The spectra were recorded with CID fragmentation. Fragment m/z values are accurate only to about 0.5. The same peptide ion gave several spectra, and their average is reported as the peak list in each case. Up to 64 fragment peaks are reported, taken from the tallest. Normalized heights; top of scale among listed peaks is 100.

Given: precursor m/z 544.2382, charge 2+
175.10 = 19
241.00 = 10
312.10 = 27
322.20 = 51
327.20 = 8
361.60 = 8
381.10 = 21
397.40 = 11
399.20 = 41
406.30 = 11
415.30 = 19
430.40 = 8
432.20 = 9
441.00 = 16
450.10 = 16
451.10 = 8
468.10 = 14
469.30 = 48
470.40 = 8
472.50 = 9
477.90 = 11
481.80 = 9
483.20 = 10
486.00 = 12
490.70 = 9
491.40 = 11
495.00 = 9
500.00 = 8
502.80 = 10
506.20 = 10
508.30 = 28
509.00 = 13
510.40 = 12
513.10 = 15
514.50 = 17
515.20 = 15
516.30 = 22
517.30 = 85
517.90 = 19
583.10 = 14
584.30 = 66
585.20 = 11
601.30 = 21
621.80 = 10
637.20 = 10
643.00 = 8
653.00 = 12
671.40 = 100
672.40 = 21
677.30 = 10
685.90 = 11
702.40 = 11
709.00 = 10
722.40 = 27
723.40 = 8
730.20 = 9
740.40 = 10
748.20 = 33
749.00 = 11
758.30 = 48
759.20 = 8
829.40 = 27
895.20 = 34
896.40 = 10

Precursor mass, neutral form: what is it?
The neutral mass is 1086.462 Da, from (m/z − 1.00728) × 2.

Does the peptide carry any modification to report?
No, none.

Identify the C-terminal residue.
R, that is, arginine.

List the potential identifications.
1. EEASSDFFR | 99%

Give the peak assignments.
671.40,y5
584.30,y4
322.20,y2
758.30,y6
469.30,y3
399.20,b4-H2O
748.20,b7-H2O
829.40,y7
312.10,b3-H2O
672.40,y5 isotope
601.30,b6-H2O
415.30,y7++
175.10,y1
585.20,y4 isotope
241.00,b2-H2O
740.40,y6-H2O
470.40,y3 isotope
759.20,y6 isotope
327.20,y5-H2O++

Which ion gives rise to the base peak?
Identity of m/z 671.40: y5 - the last 5 residues (SDFFR), charge 1+.

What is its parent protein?
Probable glutamine--tRNA ligase (qrs1, Q9Y7Y8), residues 630 to 638.

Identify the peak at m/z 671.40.
m/z 671.40 is due to y5, that is, the last 5 residues (SDFFR), charge 1+.